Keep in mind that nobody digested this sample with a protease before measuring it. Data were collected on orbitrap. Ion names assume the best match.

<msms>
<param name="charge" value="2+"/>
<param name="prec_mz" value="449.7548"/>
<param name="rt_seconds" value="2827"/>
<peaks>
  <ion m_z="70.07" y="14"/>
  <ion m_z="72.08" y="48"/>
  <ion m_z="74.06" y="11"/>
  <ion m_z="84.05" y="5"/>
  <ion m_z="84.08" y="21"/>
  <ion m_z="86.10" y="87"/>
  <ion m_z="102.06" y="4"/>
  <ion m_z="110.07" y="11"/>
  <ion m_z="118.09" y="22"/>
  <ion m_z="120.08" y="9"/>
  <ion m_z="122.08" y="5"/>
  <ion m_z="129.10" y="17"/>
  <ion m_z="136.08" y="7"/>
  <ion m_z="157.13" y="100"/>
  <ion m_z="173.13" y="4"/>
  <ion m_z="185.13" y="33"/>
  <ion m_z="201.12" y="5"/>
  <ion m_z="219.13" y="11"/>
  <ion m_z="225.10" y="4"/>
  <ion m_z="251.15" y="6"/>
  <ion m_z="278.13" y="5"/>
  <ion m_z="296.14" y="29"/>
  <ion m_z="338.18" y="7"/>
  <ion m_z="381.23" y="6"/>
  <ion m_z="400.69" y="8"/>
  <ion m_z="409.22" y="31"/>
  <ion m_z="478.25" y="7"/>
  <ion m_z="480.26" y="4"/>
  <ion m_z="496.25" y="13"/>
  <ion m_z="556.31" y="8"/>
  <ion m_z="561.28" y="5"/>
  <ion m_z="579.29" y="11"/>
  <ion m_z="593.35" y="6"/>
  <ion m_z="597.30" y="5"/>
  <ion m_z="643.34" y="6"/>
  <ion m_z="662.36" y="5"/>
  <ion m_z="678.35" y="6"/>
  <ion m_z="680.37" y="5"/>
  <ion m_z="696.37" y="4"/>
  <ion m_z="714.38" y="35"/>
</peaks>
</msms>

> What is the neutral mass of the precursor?
897.495 Da, calculated as (m/z − 1.00728) × 2.

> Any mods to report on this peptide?
Negative.

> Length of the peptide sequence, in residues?
It contains 9 residues.

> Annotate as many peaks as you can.
a2 = 157.13 | Imm-L/I = 86.10 | Imm-V = 72.08 | y7 = 714.38 | b2 = 185.13 | int LASH = 409.22 | int ASH = 296.14 | y1 = 118.09 | Imm-T = 74.06 | Imm-H = 110.07 | y2 = 219.13 | y5 = 556.31 | int SHL = 338.18 | int HL = 251.15 | b6 = 593.35 | y6 = 643.34 | int ASH-H2O = 278.13 | y2-H2O = 201.12 | b7-H2O = 662.36 | b7 = 680.37 | b5 = 480.26 | y7-H2O = 696.37 | int SH = 225.10

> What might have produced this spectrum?
ALASHLSTV
Match confidence: near certain, 99%

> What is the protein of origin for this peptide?
Kinesin light chain 4 (KLC4, Q9NSK0), residues 90 to 98.